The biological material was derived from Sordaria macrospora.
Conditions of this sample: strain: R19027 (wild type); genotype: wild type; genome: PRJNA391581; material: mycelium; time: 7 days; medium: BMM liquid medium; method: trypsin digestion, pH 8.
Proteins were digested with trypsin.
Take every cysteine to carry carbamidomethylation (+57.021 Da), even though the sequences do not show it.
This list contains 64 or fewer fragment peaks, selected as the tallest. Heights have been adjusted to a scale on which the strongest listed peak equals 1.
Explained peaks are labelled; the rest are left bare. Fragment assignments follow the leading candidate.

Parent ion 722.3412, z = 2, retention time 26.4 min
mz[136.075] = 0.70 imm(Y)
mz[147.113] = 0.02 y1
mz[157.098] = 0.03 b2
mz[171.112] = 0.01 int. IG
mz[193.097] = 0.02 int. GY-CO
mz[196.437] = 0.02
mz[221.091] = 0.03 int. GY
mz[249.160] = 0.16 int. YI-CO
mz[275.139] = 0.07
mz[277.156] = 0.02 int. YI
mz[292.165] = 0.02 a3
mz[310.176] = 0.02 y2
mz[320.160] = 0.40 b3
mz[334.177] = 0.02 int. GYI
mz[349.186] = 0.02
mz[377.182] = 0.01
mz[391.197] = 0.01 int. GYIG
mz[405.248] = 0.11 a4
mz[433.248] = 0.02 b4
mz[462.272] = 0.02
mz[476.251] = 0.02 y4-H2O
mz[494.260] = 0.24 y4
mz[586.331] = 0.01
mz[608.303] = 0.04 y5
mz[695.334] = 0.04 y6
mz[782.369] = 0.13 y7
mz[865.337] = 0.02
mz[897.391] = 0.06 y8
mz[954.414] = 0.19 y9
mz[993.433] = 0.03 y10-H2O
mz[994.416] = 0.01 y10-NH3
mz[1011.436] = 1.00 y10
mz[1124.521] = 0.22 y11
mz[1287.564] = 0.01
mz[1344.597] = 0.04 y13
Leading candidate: VGYIGGDSSNPSYK, 99%
Modifications: none | Elemental formula: C63H94N16O23 | Calculated mass: 1442.6678 Da | Error: +0.1 ppm | Share of listed intensity explained: 95% | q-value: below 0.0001 | Protein's organism: Sordaria macrospora | Order not shown by the fragments: P11-S12